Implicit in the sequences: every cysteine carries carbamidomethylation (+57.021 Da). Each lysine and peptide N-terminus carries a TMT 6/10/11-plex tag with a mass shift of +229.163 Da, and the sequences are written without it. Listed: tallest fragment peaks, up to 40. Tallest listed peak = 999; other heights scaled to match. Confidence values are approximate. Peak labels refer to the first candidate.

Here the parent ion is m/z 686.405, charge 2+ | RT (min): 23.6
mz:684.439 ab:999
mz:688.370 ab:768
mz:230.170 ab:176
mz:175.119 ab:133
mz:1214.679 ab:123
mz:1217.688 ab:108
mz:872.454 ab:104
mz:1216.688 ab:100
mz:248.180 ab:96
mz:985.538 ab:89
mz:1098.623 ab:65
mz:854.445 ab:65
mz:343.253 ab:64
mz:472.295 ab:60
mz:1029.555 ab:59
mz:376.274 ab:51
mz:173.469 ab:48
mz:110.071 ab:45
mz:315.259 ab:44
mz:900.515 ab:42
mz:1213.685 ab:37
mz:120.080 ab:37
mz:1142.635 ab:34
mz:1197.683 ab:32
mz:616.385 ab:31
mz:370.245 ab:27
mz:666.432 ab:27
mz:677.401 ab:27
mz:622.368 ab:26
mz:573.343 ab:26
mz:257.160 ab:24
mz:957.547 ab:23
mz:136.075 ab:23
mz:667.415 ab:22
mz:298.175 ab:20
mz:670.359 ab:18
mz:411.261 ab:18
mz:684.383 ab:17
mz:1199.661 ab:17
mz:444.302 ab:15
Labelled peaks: 175.119 (y1 +R); 684.439 (y6); 900.515 (y8 +TD); 1029.555 (y9 +E); 343.253 (b1 +L); 472.295 (b2 +E); 573.343 (b3 +T); 688.370 (b4 +D); 872.454 (b6 +PS); 985.538 (b7 +I); 1098.623 (b8 +L); 1197.683 (b9 +V); 257.160 (y2-NH3); 370.245 (y3-NH3); 666.432 (y6-H2O); 667.415 (y6-NH3); 670.359 (b4-H2O); 854.445 (b6-H2O); 315.259 (a1); 444.302 (a2); 957.547 (a7); 677.401 (precursor-H2O^2); 298.175 (int PSI); 411.261 (int PSIL); 230.170 (intact tag)
ID: LETDPSILVR - confident
PTMs: only the fixed ones
Formula: C58[13C]4H107N14[15N]O19
Theoretical neutral mass: 1370.7972 Da
Intensity explained: 79%
Bonds covered: 8 of 9
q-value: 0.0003
Protein match: Phosphopantothenate-cysteine ligase-like protein (CTHT_0012610, G0S176)
Organism: Chaetomium thermophilum
Precursor neutral mass: 1370.795 Da
Residues whose order the peaks leave open: P5-S6

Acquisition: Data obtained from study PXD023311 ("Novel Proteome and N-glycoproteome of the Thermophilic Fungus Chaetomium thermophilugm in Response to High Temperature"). The sample was sourced from Thermochaetoides thermophila. Protease: trypsin. Peptides were fragmented with HCD and the spectra were recorded on Q Exactive Plus.